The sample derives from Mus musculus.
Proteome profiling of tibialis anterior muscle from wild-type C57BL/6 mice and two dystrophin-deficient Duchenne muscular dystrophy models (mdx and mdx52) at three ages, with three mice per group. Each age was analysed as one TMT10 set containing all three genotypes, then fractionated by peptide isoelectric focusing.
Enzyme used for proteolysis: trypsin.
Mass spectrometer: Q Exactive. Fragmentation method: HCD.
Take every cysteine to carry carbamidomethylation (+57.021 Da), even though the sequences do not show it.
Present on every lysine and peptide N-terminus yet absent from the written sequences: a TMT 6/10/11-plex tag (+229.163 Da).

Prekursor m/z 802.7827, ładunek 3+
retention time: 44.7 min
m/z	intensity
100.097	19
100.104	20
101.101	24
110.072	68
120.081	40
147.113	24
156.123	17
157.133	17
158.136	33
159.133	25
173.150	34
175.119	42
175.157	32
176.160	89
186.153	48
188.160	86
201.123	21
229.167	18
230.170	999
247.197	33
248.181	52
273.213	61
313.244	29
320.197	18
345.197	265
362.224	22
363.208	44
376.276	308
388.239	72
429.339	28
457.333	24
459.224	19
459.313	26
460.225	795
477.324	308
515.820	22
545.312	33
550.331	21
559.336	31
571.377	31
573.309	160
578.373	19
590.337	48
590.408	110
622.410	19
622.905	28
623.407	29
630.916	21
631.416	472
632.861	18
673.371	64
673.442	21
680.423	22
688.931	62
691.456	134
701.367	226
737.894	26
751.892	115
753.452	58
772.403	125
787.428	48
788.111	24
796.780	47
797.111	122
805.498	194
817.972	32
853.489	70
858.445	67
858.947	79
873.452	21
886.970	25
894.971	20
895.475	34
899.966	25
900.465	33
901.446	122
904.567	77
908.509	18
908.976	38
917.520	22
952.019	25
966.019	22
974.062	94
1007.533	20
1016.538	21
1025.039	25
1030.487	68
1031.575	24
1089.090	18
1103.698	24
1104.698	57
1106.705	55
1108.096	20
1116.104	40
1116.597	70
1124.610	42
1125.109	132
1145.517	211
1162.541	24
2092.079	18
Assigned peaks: 376.276 (y_1 +K) | 477.324 (y_2 +T) | 590.408 (y_3 +L) | 691.456 (y_4 +T) | 805.498 (y_5 +N) | 904.567 (y_6 +V) | 631.416 (y_7^2 +K) | 688.931 (y_8^2 +D) | 753.452 (y_9^2 +E) | 817.972 (y_10^2 +E) | 853.489 (y_11^2 +A) | 917.520 (y_12^2 +Q) | 974.062 (y_13^2 +L) | 1031.575 (y_14^2 +D) | 345.197 (b_1 +D) | 460.225 (b_2 +D) | 573.309 (b_3 +L) | 701.367 (b_4 +Q) | 772.403 (b_5 +A) | 901.446 (b_6 +E) | 1030.487 (b_7 +E) | 1145.517 (b_8 +D) | 751.892 (b_9^2 +K) | 858.445 (b_11^2 +VN) | 908.976 (b_12^2 +T) | 459.313 (y_2-H2O) | 673.442 (y_4-H2O) | 622.410 (y_7-H2O^2) | 622.905 (y_7-NH3^2) | 908.509 (y_12-H2O^2) | 899.966 (b_12-H2O^2) | 900.465 (b_12-NH3^2) | 545.312 (a_3) | 673.371 (a_4) | 873.452 (a_6) | 796.780 (p-H2O^3) | 797.111 (p-NH3^3) | 429.339 (KV-CO internal) | 457.333 (KV internal) | 571.377 (KVN internal) | 230.170 (whole tag) | 623.407 (y_7-NH3^2 iso1) | 858.947 (b_11^2 iso1)
Candidates:
- DDLQAEEDKVNTLTK	very strong, 99%
Modified residues: only the fixed ones | Matched intensity: 74% | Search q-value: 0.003 | Termini: one end was not made by the enzyme | Residues the ladder does not order: none